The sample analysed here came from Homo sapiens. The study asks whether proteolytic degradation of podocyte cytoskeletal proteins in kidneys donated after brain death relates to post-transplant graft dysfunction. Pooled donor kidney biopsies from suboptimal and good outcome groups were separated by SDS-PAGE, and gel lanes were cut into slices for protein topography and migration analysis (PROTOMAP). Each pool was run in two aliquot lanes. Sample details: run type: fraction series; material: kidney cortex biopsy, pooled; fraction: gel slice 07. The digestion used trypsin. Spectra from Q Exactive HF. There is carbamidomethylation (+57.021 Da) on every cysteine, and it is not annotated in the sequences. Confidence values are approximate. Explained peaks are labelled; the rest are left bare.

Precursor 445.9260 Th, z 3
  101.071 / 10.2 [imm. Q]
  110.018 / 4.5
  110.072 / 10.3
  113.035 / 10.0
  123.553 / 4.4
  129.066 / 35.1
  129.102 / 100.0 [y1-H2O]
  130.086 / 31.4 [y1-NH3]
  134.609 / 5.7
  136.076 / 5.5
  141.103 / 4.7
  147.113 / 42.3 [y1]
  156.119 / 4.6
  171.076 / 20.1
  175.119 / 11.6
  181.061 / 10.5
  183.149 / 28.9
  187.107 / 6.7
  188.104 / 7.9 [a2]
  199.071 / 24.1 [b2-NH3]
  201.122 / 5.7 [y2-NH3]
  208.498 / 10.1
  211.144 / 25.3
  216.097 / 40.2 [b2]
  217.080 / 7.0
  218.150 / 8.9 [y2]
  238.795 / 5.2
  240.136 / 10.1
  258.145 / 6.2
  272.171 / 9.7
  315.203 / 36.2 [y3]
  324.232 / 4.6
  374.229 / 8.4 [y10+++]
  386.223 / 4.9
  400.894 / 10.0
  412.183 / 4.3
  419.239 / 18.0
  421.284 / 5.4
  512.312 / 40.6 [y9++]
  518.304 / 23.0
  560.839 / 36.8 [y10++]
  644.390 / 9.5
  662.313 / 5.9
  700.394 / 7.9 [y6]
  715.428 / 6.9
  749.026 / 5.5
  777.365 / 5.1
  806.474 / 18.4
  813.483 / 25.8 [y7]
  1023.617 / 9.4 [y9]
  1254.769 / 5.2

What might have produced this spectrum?
TNPPLIQEKPAK
Posterior probability: 0.99